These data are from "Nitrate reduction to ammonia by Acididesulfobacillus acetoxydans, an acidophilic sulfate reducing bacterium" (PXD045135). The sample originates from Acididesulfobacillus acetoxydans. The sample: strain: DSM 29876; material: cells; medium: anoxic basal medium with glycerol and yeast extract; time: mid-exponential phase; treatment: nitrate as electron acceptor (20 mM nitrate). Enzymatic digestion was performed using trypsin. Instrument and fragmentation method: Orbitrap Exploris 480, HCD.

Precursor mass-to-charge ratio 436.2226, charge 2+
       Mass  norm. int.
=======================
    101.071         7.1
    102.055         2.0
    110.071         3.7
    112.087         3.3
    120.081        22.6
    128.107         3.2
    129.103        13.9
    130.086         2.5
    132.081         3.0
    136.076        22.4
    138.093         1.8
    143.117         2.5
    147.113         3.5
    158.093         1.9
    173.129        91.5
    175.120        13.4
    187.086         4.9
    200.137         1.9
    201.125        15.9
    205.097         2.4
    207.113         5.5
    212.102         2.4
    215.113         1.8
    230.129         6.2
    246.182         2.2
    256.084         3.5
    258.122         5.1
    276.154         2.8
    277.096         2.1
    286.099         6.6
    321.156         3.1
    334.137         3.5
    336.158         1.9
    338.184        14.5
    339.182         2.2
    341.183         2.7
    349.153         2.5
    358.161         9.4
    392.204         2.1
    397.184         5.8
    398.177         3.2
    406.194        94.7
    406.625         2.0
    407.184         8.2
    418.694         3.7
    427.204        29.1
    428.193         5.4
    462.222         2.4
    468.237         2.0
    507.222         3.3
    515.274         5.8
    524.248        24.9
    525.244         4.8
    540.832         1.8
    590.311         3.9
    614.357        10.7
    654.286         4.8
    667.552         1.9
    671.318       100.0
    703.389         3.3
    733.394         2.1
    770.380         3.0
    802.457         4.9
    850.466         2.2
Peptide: TVFGEYR
Confidence: 99%
Lower-ranked matches: none in contention
Calculated mass: 870.4236 Da | Error: +8.1 ppm | Taxon: Acididesulfobacillus acetoxydans | Neutral mass: 870.431 Da | Order not shown by the fragments: G4-E5
Explained peaks: imm(E) = 102.055, imm(R-NH3) = 112.087, imm(F) = 120.081, imm(Y) = 136.076, y1-NH3 = 158.093, a2 = 173.129, y1 = 175.120, b2 = 201.125, internal-FG = 205.097, y2-NH3 = 321.156, y5++ = 336.158, y2 = 338.184, y4-NH3 = 507.222, y4 = 524.248, y5-NH3 = 654.286, y5 = 671.318, y6 = 770.380